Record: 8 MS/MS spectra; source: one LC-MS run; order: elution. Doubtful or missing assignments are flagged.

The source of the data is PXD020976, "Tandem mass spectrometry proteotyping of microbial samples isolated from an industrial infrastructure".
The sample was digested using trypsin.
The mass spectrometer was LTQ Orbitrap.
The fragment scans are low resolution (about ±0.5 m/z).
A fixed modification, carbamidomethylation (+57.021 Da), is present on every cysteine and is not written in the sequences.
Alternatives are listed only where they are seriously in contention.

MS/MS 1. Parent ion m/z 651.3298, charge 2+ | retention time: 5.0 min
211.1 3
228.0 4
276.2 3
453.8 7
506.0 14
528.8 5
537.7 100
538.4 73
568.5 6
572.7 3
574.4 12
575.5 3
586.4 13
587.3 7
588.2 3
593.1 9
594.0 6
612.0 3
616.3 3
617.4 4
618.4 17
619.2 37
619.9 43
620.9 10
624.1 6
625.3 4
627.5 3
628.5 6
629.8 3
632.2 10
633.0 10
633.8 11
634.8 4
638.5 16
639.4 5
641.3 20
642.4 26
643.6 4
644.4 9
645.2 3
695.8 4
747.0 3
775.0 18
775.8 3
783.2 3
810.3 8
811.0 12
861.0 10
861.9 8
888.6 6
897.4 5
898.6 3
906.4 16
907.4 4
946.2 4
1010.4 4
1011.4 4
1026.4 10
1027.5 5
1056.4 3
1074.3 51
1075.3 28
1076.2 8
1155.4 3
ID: VQPAPM(+15.99)TREEK
Match probability: 0.70
Alternative assignments: none
Assigned peaks: y2 at 276.2 | y7 at 906.4 | y7^2 at 453.8 | y9 at 1074.3 | y9^2 at 537.7 | b2 at 228.0 | b8 at 897.4 | b9 at 1026.4 | b10 at 1155.4 | y5-H2O at 644.4 | y9-H2O at 1056.4 | b2-NH3 at 211.1 | p-H2O^2 at 642.4 | b8 iso1 at 898.6 | y7 iso1 at 907.4 | b9 iso1 at 1027.5 | y9 iso1 at 1075.3

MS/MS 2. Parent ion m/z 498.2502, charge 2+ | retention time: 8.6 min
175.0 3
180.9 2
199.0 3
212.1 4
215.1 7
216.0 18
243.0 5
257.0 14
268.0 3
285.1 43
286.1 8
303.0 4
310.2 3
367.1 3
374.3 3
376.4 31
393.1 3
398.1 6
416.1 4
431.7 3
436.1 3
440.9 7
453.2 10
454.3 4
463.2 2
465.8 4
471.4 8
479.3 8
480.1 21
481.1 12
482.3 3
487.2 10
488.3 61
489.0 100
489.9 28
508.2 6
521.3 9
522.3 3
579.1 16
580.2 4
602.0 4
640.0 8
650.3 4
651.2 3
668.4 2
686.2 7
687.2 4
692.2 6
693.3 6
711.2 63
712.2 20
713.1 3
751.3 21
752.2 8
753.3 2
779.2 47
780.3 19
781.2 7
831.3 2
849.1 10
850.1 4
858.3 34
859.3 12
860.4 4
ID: SQSIADVM(+15.99)K selected as M+1
Match probability: 0.80
Alternative assignments: none
Assigned peaks: y3 at 393.1 | y4 at 508.2 | y5 at 579.1 | y6 at 692.2 | y7 at 779.2 | b2 at 216.0 | b3 at 303.0 | b4 at 416.1 | b5 at 487.2 | b6 at 602.0 | b2-NH3 at 199.0 | b3-H2O at 285.1 | b4-H2O at 398.1 | b8-NH3 at 831.3 | p-H2O^2 at 489.0 | y5 iso1 at 580.2 | y7 iso1 at 780.3

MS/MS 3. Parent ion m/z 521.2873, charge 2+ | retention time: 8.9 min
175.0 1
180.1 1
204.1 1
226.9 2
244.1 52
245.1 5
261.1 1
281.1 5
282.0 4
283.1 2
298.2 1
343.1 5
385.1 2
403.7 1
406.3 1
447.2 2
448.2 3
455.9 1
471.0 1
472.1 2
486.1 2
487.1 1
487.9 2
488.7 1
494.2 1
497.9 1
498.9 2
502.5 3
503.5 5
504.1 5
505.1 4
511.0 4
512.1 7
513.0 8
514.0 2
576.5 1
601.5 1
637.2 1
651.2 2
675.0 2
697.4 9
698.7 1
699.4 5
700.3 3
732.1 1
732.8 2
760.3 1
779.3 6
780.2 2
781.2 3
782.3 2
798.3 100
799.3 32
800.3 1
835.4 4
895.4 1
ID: GKQASNIVPQ
Match probability: 0.70
Alternative assignments: none
Assigned peaks: y2 at 244.1 | y3 at 343.1 | b5 at 472.1 | b7 at 699.4 | b8 at 798.3 | b7 iso1 at 700.3 | b8 iso1 at 799.3

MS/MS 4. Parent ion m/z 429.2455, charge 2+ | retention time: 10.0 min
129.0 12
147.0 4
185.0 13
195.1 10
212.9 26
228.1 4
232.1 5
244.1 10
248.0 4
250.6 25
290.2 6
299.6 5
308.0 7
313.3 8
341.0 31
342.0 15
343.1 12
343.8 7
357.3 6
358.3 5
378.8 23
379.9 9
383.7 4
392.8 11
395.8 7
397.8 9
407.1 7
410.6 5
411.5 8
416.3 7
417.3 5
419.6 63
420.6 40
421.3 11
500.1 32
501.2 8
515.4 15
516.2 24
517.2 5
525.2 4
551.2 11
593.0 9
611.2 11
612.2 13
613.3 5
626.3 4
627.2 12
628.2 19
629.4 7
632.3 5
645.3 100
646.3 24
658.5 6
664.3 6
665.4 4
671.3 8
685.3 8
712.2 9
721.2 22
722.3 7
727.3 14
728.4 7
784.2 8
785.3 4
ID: VLEGNIGR
Match probability: 0.60
Alternative assignments: none
Assigned peaks: y2 at 232.1 | y5 at 516.2 | y6 at 645.3 | b2 at 212.9 | b6 at 626.3 | y6-H2O at 627.2 | y6-NH3 at 628.2 | b2-H2O at 195.1 | a2 at 185.0 | y5 iso1 at 517.2 | y6-NH3 iso1 at 629.4 | y6 iso1 at 646.3

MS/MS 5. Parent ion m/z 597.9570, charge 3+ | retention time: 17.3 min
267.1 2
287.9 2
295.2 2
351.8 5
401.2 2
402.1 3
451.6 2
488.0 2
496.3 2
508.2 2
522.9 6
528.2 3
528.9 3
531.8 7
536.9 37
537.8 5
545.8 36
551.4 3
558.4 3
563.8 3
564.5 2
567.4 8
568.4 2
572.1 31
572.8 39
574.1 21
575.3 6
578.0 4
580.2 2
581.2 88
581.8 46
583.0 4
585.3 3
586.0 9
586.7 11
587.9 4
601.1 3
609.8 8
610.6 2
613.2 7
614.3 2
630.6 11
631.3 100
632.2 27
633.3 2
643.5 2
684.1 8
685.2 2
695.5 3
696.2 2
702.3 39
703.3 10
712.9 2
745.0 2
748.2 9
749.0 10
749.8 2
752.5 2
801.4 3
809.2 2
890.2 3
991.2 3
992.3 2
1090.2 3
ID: unassigned

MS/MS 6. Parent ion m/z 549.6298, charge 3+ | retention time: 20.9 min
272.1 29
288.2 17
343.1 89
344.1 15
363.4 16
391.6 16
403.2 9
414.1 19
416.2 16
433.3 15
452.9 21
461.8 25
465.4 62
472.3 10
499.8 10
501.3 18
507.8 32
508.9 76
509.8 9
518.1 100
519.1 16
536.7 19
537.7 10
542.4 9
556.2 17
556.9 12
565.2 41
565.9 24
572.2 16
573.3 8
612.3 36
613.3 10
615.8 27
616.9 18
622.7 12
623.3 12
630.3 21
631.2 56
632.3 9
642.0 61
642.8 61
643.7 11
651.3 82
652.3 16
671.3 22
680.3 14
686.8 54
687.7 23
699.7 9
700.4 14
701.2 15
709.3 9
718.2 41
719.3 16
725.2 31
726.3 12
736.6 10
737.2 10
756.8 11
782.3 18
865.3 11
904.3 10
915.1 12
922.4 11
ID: VAFDAANQSGGIKGRR
Match probability: 0.50
Alternative assignments: none
Assigned peaks: y10^2 at 536.7 | b4 at 433.3 | b9 at 904.3 | b9^2 at 452.9 | b13^2 at 630.3 | b15^2 at 737.2 | b7-H2O at 671.3

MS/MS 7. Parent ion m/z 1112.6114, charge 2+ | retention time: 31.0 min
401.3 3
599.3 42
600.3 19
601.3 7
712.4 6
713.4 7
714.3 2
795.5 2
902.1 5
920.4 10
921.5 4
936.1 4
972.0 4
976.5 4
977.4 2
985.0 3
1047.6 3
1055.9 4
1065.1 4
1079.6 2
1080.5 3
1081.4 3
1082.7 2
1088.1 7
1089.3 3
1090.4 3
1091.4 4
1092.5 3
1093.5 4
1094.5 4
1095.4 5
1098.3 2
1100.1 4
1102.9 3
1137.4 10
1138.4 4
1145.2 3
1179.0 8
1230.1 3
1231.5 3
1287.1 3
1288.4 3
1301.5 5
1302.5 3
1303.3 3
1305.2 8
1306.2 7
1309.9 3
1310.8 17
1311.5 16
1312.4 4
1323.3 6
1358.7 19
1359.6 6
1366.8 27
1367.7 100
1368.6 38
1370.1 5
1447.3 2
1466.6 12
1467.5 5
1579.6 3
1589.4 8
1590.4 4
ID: no confident match

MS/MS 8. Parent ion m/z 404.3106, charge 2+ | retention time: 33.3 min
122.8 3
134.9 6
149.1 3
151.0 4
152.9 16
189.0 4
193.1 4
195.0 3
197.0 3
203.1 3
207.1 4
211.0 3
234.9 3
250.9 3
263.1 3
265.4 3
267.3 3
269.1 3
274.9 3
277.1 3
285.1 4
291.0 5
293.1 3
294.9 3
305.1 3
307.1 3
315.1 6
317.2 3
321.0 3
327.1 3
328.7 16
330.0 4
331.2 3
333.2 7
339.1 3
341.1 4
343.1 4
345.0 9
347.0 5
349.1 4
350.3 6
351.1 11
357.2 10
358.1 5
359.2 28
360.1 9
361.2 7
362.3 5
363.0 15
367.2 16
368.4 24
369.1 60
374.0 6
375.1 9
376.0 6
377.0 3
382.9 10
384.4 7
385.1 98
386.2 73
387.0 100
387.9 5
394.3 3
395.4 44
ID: not identified